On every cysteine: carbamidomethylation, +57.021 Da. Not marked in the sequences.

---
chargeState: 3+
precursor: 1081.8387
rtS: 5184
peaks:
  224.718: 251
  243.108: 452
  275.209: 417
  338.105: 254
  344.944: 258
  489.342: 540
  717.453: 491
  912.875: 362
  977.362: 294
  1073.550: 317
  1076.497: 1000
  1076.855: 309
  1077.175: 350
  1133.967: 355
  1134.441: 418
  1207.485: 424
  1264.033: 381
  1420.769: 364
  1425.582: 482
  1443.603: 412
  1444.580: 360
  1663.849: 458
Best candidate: NQCTDHGADMISIHNEEENAFILDTLKK (90%)
Chemical formula: C136H215N39O49S2
Precursor error: -0.9 ppm
Bonds covered: 9 of 27
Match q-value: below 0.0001
Residues the ladder does not order: N1-Q2, C3-I13, N15-E16, E17-A20, L23-D24, T25-L26
Ion assignments: 243.108 = b2+ | 275.209 = y2+ | 489.342 = y4+ | 717.453 = y6+ | 1133.967 = b20++ | 1207.485 = b21++ | 1264.033 = b22++ | 1420.769 = y12+ | 1425.582 = b13-H2O+ | 1443.603 = b13+ | 1663.849 = y14+

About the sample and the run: The sample under study is from Homo sapiens. Label-free quantitative proteomics of organelle (mitochondria)-enriched fractions of retinal pigment epithelium from human donor eyes, comparing donors without AMD (Minnesota Grading System stage 1) with donors with early AMD (stage 2). The aim is to find dysregulation of the RPE mitochondrial proteome during the transition from healthy aging to early AMD. The sample: material: retinal pigment epithelium, organelle-enriched fraction; clinical group: early AMD (Minnesota Grading System stage 2). The protease used was trypsin. The mass spectrometer used for acquisition was Orbitrap Fusion Lumos.